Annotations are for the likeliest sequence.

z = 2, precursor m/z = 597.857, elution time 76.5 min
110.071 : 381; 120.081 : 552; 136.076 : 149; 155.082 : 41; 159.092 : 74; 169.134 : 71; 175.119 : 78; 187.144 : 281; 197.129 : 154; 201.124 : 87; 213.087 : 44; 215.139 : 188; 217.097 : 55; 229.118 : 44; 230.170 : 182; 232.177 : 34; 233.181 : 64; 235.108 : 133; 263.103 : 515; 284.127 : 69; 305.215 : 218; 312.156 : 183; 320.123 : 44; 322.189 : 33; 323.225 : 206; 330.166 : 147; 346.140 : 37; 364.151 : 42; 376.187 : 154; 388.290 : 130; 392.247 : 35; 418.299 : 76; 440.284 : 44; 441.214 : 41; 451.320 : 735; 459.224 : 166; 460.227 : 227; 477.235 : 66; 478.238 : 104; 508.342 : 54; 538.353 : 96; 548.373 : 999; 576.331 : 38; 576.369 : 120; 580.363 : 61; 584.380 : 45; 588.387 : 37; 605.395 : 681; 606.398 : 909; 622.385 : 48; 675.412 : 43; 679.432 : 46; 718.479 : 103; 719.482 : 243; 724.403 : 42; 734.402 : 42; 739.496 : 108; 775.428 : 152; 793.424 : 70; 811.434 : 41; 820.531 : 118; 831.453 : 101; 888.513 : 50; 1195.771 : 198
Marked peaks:
* 451.320 = y1 +K[+304.2071]
* 548.373 = y2 +P
* 605.395 = y3 +G
* 718.479 = y4 +I
* 263.103 = b2 +FD
* 376.187 = b3 +I
* 477.235 = b4 +T
* 459.224 = b4-H2O
* 235.108 = a2
* 312.156 = internal DIT-H2O
* 330.166 = internal DIT
* 120.081 = imm F
* 305.215 = cleaved tag
Candidate: FDITIGPK[+304.2071] (0.99)
Modifications: a TMTpro tag on K8 | Monoisotopic mass: 1193.6981 Da | Matched intensity: 45% | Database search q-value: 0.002 | From protein: AP-3 complex subunit mu-1 (Ap3m1, P53676) | Neutral mass: 1193.699 Da | Order taken from the database: F1-D2

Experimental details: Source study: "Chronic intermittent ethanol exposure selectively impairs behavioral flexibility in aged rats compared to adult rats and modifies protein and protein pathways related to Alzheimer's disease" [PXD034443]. Organism(s): Rattus norvegicus. The proteins had been digested by trypsin. Note that the instrument was Q Exactive HF.